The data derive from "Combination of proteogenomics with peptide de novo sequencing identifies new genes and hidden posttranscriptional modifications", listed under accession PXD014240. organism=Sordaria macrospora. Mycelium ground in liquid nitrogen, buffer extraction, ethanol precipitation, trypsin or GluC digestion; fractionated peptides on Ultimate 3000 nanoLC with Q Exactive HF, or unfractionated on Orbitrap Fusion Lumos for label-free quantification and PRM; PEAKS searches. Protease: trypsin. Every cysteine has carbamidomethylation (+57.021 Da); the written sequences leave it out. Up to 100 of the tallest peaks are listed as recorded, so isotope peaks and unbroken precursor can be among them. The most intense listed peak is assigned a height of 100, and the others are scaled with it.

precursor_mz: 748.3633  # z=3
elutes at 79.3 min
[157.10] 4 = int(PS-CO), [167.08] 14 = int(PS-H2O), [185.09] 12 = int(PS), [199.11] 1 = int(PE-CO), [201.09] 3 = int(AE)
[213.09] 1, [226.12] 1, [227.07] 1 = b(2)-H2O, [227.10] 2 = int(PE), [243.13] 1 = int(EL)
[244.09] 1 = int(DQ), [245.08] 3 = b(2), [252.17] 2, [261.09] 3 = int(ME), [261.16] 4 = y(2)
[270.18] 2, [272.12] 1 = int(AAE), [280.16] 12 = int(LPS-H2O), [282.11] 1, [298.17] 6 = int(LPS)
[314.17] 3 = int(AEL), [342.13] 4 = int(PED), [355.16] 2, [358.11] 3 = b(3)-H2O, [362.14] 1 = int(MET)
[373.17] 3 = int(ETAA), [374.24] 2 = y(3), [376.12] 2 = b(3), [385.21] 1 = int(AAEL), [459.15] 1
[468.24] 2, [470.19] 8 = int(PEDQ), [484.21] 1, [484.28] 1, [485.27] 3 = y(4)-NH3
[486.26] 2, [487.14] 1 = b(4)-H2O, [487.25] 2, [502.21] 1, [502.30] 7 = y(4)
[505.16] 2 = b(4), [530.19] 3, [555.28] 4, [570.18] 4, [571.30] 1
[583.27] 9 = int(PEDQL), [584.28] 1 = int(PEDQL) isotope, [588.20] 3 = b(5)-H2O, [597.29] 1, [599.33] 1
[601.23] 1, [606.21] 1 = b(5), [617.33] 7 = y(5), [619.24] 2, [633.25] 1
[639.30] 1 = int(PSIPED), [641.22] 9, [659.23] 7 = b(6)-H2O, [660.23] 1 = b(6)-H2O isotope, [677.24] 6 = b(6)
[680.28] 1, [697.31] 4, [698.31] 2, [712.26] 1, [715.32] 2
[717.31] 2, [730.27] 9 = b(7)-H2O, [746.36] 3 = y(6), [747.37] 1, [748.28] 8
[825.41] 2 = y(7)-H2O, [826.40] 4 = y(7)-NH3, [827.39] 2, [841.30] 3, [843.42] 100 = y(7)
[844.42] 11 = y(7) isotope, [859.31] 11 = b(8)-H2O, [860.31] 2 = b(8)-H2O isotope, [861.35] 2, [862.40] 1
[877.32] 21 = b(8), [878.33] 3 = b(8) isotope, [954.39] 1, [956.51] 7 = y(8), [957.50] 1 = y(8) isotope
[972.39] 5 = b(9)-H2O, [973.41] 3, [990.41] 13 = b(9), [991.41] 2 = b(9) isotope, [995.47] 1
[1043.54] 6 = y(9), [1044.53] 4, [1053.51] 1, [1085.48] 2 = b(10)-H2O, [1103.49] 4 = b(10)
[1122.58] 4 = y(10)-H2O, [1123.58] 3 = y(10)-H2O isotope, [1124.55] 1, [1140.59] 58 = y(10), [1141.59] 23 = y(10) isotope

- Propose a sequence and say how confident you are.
  - EDMETAAELLPSIPEDQLNK: 0.99

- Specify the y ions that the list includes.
  y2, y3, y4, y5, y6, y7, y8, y9 and y10.